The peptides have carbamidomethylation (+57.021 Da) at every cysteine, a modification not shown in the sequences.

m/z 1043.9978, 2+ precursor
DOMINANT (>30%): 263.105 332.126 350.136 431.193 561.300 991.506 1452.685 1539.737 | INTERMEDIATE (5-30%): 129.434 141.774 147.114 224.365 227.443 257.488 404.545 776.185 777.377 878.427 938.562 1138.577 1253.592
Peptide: FDSVVSAQDFITSEGGQTAK
Match confidence: 0.99
Mods: none | Chemical formula: C90H139N23O34 | Backbone bonds with an ion: 11 of 19 | From protein: Ribonuclease H1 (LOC113492827, A0A7E5VDF6) | Protein's organism: Trichoplusia ni | Order not shown by the fragments: F1-D2, A7-Q8, S13-E14, G15-A19
Labelled peaks: 147.114: y(1); 263.105: b(2); 332.126: b(3)-H2O; 350.136: b(3); 431.193: b(4)-H2O; 561.300: y(6); 777.377: y(8); 878.427: y(9); 991.506: y(10); 1138.577: y(11); 1253.592: y(12); 1452.685: y(14); 1539.737: y(15)

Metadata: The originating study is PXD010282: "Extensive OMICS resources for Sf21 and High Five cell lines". The study covers Spodoptera frugiperda and Trichoplusia ni. Recorded for this sample: strain: High Five; material: cells; extract: tryptic peptides, high pH reversed-phase prefractionated; method: MaxQuant Andromeda peak list, HCD FTMS. Proteins were cut into peptides with trypsin. Fragment peaks have been charge-reduced to 1+ wherever their charge could be determined.